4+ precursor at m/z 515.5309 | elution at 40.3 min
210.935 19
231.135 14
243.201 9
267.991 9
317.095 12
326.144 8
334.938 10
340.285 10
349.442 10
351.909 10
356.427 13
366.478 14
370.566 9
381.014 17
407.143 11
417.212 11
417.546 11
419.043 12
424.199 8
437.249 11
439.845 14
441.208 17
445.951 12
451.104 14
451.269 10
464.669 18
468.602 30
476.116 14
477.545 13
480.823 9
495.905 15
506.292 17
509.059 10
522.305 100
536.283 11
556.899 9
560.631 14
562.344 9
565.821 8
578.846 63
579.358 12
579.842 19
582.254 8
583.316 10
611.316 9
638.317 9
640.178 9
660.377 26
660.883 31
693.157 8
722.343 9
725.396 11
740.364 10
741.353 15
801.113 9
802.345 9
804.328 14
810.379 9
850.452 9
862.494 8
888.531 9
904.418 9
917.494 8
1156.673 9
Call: APQGSLGEYLFERLTLKH
Confidence: 0.90
Alternatives: none in contention
Chemical formula: C94H147N25O27 | Intensity explained: 32% | Measured neutral mass: 2058.094 Da | Residues whose order the peaks leave open: A1-S5, L6-G7, F11-H18
Peaks accounted for: 522.305: y8^2, 578.846: y9^2, 660.883: y10^2 M+1, 660.377: y10^2, 441.208: b5, 536.283: b6-18, 740.364: b8, 583.316: a7, 722.343: b8-18, 1156.673: y9, 611.316: b7

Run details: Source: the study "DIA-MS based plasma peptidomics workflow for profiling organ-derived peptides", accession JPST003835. Material from Mus musculus was analysed. The sample: material: plasma; extract: endogenous peptide extract. Sample preparation did not include digestion with a protease. Acquired on timsTOF HT.